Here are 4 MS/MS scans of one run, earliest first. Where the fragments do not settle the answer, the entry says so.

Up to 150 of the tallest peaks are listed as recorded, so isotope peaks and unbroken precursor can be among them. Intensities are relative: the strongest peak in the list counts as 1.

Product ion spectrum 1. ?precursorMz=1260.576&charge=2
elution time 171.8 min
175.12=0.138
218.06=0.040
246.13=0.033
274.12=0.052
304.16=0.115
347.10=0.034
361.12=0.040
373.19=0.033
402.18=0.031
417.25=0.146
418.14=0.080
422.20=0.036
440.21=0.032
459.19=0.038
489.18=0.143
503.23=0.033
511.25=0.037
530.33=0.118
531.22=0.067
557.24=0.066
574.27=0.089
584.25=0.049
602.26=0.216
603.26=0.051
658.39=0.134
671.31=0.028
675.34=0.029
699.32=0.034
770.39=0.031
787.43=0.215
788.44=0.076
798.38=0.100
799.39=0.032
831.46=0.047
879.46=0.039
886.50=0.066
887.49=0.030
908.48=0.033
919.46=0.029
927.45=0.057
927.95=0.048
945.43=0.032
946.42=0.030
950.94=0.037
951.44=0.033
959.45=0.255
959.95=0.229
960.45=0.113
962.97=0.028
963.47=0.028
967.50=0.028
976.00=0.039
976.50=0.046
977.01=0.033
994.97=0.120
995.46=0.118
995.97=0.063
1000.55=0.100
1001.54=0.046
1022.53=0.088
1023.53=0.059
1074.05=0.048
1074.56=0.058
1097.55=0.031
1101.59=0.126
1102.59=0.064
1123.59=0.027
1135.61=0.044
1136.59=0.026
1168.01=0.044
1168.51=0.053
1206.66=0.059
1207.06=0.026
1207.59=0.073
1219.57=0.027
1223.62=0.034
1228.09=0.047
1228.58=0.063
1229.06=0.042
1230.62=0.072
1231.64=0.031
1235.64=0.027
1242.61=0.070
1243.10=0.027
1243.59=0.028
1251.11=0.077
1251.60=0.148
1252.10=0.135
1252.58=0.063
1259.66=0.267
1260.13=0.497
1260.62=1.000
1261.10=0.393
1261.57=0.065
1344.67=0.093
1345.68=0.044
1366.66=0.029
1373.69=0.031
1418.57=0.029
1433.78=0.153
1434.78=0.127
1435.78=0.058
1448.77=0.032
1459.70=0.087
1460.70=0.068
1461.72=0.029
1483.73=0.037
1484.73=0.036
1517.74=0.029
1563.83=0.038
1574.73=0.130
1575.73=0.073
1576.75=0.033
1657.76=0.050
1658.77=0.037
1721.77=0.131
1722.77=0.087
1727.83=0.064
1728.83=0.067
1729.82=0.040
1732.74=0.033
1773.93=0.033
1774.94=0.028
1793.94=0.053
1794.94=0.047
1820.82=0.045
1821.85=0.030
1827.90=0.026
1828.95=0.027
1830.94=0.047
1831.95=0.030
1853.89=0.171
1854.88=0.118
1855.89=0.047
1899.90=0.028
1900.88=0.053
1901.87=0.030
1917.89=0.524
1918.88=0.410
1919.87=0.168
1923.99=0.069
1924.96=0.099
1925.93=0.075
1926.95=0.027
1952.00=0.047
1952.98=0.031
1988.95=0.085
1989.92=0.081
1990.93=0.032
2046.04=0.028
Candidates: {"LAGC(+57.02)EAPVM(+15.99)DDNETNVEQLLER selected as M+1": 0.99}
Backbone bonds with an ion: 19 of 21
Assignments: {"175.12": "y(1)", "218.06": "int GC(+57.02)", "304.16": "y(2)", "347.10": "int GC(+57.02)E", "361.12": "int C(+57.02)EA", "402.18": "b(4)", "417.25": "y(3)", "418.14": "int AGC(+57.02)E", "459.19": "int PVM(+15.99)D", "503.23": "a(5)", "530.33": "y(4)", "531.22": "b(5)", "584.25": "b(6)-18", "602.26": "b(6)", "658.39": "y(5)", "699.32": "b(7)", "770.39": "a(8)", "787.43": "y(6)", "788.44": "y(6) 13C", "798.38": "b(8)", "799.39": "b(8) 13C", "886.50": "y(7)", "887.49": "y(7) 13C", "927.45": "y(16)-64^2", "927.95": "y(16)-64^2 13C", "945.43": "b(9)", "946.42": "b(9) 13C", "950.94": "y(16)-17^2", "951.44": "y(16)-17^2 13C", "959.45": "y(16)^2", "959.95": "y(16)^2 13C", "960.45": "y(16)^2 13C2", "962.97": "y(17)-64^2", "963.47": "y(17)-64^2 13C", "994.97": "y(17)^2", "995.46": "y(17)^2 13C", "995.97": "y(17)^2 13C2", "1000.55": "y(8)", "1001.54": "y(8) 13C", "1101.59": "y(9)", "1102.59": "y(9) 13C", "1168.01": "y(20)^2", "1168.51": "y(20)^2 13C", "1230.62": "y(10)", "1344.67": "y(11)", "1345.68": "y(11) 13C", "1418.57": "b(13)", "1459.70": "y(12)", "1460.70": "y(12) 13C", "1574.73": "y(13)", "1575.73": "y(13) 13C", "1657.76": "y(14)-64", "1658.77": "y(14)-64 13C", "1721.77": "y(14)", "1722.77": "y(14) 13C", "1732.74": "b(16)", "1820.82": "y(15)", "1853.89": "y(16)-64", "1854.88": "y(16)-64 13C", "1855.89": "y(16)-64 13C2", "1899.90": "y(16)-18", "1900.88": "y(16)-17", "1901.87": "y(16)-17 13C", "1917.89": "y(16)", "1918.88": "y(16) 13C", "1988.95": "y(17)"}

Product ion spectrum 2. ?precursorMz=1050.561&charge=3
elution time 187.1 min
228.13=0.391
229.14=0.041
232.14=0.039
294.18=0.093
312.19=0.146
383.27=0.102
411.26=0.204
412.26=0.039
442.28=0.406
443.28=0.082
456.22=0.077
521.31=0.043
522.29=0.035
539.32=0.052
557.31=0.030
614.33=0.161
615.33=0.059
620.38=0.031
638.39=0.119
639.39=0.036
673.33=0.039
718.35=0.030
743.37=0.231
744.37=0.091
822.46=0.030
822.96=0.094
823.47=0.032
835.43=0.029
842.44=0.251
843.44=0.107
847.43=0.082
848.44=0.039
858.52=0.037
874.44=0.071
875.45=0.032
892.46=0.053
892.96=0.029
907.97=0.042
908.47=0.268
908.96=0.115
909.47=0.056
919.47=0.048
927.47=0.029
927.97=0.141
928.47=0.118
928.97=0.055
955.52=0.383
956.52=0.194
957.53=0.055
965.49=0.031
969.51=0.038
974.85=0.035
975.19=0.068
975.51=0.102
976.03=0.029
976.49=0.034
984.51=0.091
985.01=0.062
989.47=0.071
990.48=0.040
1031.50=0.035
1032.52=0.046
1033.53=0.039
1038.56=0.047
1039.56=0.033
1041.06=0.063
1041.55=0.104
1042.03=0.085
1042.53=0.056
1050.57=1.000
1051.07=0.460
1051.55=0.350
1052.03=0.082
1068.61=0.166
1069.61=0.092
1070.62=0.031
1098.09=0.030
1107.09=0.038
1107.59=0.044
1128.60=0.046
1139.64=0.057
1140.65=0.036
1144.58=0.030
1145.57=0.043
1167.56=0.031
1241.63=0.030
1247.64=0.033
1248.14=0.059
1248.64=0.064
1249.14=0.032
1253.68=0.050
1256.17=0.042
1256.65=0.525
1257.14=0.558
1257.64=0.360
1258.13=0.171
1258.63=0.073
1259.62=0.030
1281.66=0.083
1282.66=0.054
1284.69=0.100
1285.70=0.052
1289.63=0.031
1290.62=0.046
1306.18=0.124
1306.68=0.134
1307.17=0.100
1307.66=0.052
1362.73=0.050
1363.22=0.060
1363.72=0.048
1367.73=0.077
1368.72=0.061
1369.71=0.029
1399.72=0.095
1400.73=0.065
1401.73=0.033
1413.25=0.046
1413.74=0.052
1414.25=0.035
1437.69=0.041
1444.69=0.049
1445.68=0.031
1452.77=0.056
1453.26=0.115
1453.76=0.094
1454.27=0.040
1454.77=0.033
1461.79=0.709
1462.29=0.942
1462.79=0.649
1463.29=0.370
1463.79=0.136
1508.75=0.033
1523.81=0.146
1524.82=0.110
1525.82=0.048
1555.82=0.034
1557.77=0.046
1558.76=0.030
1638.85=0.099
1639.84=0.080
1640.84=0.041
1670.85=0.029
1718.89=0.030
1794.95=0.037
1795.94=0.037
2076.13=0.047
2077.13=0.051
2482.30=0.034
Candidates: {"VQPTLVPSDHPLAGVN(+0.98)GVNNAILVEGDPIGR": 0.99}
Backbone bonds with an ion: 23 of 30
Assignments: {"228.13": "b(2)", "229.14": "b(2) 13C", "232.14": "y(2)", "294.18": "int PTL-18", "312.19": "int PTL", "411.26": "int PTLV", "412.26": "int PTLV 13C", "442.28": "y(4)", "443.28": "y(4) 13C", "521.31": "b(5)-18", "522.29": "b(5)-17", "539.32": "b(5)", "557.31": "y(5)", "614.33": "y(6)", "615.33": "y(6) 13C", "620.38": "b(6)-18", "638.39": "b(6)", "639.39": "b(6) 13C", "743.37": "y(7)", "744.37": "y(7) 13C", "822.46": "b(8)", "842.44": "y(8)", "843.44": "y(8) 13C", "955.52": "y(9)", "956.52": "y(9) 13C", "957.53": "y(9) 13C2", "974.85": "y(29)^3", "975.19": "y(29)^3 13C", "975.51": "y(29)^3 13C2", "1032.52": "b(21)-18^2", "1038.56": "y(21)^2", "1041.55": "b(21)^2", "1068.61": "y(10)", "1069.61": "y(10) 13C", "1070.62": "y(10) 13C2", "1098.09": "b(22)^2", "1107.09": "y(22)^2", "1107.59": "y(22)^2 13C", "1139.64": "y(11)", "1140.65": "y(11) 13C", "1247.64": "y(25)-18^2", "1248.14": "y(25)-17^2", "1248.64": "y(25)-17^2 13C", "1249.14": "y(25)-17^2 13C2", "1253.68": "y(12)", "1256.65": "y(25)^2", "1257.14": "y(25)^2 13C", "1257.64": "y(25)^2 13C2", "1258.13": "y(25)^2 13C3", "1284.69": "b(12)", "1285.70": "b(12) 13C", "1306.18": "y(26)^2", "1306.68": "y(26)^2 13C", "1362.73": "y(27)^2", "1363.22": "y(27)^2 13C", "1363.72": "y(27)^2 13C2", "1367.73": "y(13)", "1368.72": "y(13) 13C", "1413.25": "y(28)^2", "1413.74": "y(28)^2 13C", "1414.25": "y(28)^2 13C2", "1452.77": "y(29)-18^2", "1453.26": "y(29)-17^2", "1453.76": "y(29)-17^2 13C", "1454.27": "y(29)-17^2 13C2", "1454.77": "y(29)-17^2 13C3", "1461.79": "y(29)^2", "1462.29": "y(29)^2 13C", "1462.79": "y(29)^2 13C2", "1463.29": "y(29)^2 13C3", "1523.81": "y(15)", "1524.82": "y(15) 13C", "1525.82": "y(15) 13C2", "1638.85": "y(16)", "1639.84": "y(16) 13C", "1640.84": "y(16) 13C2", "1794.95": "y(18)", "1795.94": "y(18) 13C", "2076.13": "y(21)", "2077.13": "y(21) 13C"}

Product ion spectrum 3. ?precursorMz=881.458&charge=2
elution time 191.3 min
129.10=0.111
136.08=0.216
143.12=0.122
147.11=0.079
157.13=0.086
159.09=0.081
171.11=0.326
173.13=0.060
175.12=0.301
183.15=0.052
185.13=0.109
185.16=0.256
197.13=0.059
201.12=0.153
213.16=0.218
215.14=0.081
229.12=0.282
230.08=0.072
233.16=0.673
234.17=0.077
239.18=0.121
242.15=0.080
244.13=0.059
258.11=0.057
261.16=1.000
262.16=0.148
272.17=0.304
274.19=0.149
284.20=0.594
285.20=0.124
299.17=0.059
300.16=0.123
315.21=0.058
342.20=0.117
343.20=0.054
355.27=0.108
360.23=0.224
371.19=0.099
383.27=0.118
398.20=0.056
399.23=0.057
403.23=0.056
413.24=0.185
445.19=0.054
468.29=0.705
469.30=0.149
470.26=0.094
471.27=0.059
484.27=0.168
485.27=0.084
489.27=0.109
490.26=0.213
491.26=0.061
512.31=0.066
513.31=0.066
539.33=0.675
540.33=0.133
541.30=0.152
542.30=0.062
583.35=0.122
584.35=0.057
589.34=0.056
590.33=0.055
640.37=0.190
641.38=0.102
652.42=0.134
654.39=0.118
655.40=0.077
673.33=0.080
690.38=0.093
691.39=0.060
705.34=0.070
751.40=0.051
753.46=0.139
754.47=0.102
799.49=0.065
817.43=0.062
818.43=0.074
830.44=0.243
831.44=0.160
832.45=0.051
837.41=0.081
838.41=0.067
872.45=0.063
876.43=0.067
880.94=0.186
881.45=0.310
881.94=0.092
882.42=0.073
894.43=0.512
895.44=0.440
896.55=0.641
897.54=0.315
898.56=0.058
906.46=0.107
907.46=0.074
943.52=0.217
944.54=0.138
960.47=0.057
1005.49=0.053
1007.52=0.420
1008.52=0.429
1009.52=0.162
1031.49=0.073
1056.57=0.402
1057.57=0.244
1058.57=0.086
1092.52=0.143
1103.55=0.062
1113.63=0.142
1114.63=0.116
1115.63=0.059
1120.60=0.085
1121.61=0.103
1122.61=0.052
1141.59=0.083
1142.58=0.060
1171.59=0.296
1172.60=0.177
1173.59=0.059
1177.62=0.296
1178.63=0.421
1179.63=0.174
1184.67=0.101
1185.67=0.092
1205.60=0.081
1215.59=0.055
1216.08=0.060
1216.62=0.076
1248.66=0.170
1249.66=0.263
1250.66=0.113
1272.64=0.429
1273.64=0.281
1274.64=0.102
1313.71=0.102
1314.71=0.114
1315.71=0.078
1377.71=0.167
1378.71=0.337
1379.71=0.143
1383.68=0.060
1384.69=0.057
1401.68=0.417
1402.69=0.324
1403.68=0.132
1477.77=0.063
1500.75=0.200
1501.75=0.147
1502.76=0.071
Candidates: {"FLVETDC(+57.02)PFLAPVPR selected as M+1": 0.99}
Backbone bonds with an ion: 10 of 14
Assignments: {"175.12": "y(1)", "233.16": "a(2)", "234.17": "a(2) 13C", "261.16": "b(2)", "262.16": "b(2) 13C", "272.17": "y(2)", "342.20": "int LVE", "343.20": "int LVE 13C", "360.23": "b(3)", "445.19": "int VETD", "468.29": "y(4)", "469.30": "y(4) 13C", "489.27": "b(4)", "539.33": "y(5)", "540.33": "y(5) 13C", "652.42": "y(6)", "705.34": "b(6)", "872.45": "precursor-17^2", "1056.57": "y(9)", "1057.57": "y(9) 13C", "1058.57": "y(9) 13C2", "1171.59": "y(10)", "1172.60": "y(10) 13C", "1173.59": "y(10) 13C2", "1272.64": "y(11)", "1273.64": "y(11) 13C", "1274.64": "y(11) 13C2", "1383.68": "y(12)-18", "1384.69": "y(12)-18 13C", "1401.68": "y(12)", "1402.69": "y(12) 13C", "1403.68": "y(12) 13C2", "1500.75": "y(13)", "1501.75": "y(13) 13C", "1502.76": "y(13) 13C2"}

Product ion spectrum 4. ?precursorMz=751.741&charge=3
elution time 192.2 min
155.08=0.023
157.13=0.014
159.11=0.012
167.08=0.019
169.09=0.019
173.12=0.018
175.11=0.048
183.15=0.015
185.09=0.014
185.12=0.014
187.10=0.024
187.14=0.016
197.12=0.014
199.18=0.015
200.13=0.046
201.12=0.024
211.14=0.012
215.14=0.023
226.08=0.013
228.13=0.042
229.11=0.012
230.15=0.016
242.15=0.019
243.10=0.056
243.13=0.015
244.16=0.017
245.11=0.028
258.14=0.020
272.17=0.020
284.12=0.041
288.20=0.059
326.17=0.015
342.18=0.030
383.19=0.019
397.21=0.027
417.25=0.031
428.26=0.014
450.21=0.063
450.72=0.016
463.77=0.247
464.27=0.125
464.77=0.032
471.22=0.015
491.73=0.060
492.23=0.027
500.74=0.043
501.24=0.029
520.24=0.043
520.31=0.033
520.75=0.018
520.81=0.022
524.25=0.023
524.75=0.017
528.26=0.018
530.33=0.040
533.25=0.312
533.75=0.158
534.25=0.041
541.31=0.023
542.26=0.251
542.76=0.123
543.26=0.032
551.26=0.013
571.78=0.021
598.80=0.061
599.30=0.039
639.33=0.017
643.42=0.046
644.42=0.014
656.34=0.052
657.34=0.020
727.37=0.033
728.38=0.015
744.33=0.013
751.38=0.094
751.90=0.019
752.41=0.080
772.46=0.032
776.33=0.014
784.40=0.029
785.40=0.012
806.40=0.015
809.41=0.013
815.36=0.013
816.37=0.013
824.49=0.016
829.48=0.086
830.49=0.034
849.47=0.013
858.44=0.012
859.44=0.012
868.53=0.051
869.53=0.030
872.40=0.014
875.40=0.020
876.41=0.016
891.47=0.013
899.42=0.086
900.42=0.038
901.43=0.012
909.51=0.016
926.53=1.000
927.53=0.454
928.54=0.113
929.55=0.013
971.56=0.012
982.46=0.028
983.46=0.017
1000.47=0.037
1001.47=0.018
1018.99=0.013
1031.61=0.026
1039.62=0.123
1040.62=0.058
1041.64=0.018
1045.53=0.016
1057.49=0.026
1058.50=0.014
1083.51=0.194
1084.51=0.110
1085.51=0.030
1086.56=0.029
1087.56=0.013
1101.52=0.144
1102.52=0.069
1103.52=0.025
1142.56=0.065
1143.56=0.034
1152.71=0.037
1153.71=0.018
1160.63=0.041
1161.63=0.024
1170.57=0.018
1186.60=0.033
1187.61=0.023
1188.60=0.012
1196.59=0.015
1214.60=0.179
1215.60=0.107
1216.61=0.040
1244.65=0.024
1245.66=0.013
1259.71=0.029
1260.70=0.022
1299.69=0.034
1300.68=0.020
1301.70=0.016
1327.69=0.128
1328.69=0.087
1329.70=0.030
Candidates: {"(+57.02)-VRVEDAGDTTLLPGELIELR": 0.45, "VRVE(+57.02)DAGDTTLLPGELIELR": 0.15, "anything else": 0.40}
Assignments (first sequence): {"215.14": "int TL", "284.12": "int PGE", "288.20": "y(2)", "397.21": "int LPGE", "417.25": "y(3)", "450.21": "b(8)^2", "450.72": "b(8)^2 13C", "463.77": "y(8)^2", "464.27": "y(8)^2 13C", "464.77": "y(8)^2 13C2", "491.73": "b(9)-18^2", "492.23": "b(9)-18^2 13C", "500.74": "b(9)^2", "501.24": "b(9)^2 13C", "520.31": "y(9)^2", "520.81": "y(9)^2 13C", "530.33": "y(4)", "541.31": "b(4)", "542.26": "b(10)-18^2", "542.76": "b(10)-18^2 13C", "543.26": "b(10)-18^2 13C2", "551.26": "b(10)^2", "598.80": "b(11)-18^2", "599.30": "b(11)-18^2 13C", "639.33": "int PGELIE", "643.42": "y(5)", "644.42": "y(5) 13C", "656.34": "b(5)", "657.34": "b(5) 13C", "727.37": "b(6)", "728.38": "b(6) 13C", "772.46": "y(6)", "784.40": "b(7)", "785.40": "b(7) 13C", "829.48": "y(7)", "830.49": "y(7) 13C", "899.42": "b(8)", "900.42": "b(8) 13C", "909.51": "y(8)-17", "926.53": "y(8)", "927.53": "y(8) 13C", "928.54": "y(8) 13C2", "982.46": "b(9)-18", "983.46": "b(9)-18 13C", "1000.47": "b(9)", "1001.47": "b(9) 13C", "1039.62": "y(9)", "1040.62": "y(9) 13C", "1083.51": "b(10)-18", "1084.51": "b(10)-18 13C", "1085.51": "b(10)-18 13C2", "1101.52": "b(10)", "1102.52": "b(10) 13C", "1103.52": "b(10) 13C2", "1152.71": "y(10)", "1153.71": "y(10) 13C", "1186.60": "a(11)", "1187.61": "a(11) 13C", "1188.60": "a(11) 13C2", "1196.59": "b(11)-18", "1214.60": "b(11)", "1215.60": "b(11) 13C", "1216.61": "b(11) 13C2", "1299.69": "a(12)", "1300.68": "a(12) 13C", "1327.69": "b(12)", "1328.69": "b(12) 13C", "1329.70": "b(12) 13C2"}

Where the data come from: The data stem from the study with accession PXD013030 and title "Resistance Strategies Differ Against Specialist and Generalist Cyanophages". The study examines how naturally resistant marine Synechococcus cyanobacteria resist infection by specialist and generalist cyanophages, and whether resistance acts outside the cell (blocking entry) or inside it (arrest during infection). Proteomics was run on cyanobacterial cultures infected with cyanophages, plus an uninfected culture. The digest was prepared with trypsin. MS instrument: Q Exactive | fragmentation: HCD.